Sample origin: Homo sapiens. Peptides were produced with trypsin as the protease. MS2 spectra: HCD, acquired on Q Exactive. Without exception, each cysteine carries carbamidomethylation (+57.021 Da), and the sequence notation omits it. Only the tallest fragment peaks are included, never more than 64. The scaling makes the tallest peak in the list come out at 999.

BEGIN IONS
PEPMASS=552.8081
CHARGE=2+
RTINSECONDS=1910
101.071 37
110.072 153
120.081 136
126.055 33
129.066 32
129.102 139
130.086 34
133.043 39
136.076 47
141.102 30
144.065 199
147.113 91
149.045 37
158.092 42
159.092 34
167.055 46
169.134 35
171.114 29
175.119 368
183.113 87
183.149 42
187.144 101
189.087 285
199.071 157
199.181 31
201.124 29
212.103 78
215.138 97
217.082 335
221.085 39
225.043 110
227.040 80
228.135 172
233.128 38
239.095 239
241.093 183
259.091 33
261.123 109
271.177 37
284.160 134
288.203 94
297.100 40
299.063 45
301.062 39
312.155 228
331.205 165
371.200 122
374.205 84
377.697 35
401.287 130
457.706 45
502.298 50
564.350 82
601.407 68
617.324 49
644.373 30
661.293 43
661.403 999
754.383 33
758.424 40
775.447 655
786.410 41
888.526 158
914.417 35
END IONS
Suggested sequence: DTINPYLLR (almost certain, 99%)
Modified residues: none
Monoisotopic mass: 1103.5975 Da
Error: +3.7 ppm
Cleavages seen: 7 of 8
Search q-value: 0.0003
Protein match: DNA excision repair protein ERCC-6 (ERCC6, Q03468)
Location: 736-744
Species: Homo sapiens
Observed mass: 1103.602 Da
Stretches of unproven order: D1-T2
Assignments: 661.403 is y5, 775.447 is y6, 175.119 is y1, 217.082 is b2, 189.087 is a2, 312.155 is b3-H2O, 228.135 is internal IN, 331.205 is y5^2, 888.526 is y7, 199.071 is b2-H2O, 401.287 is y3, 261.123 is internal PY, 187.144 is internal TI-CO, 215.138 is internal TI, 288.203 is y2, 374.205 is internal PYL, 564.350 is y4, 212.103 is internal NP, 136.076 is imm(Y), 158.092 is y1-NH3, 758.424 is y6-NH3, 233.128 is internal PY-CO, 271.177 is y2-NH3, 644.373 is y5-NH3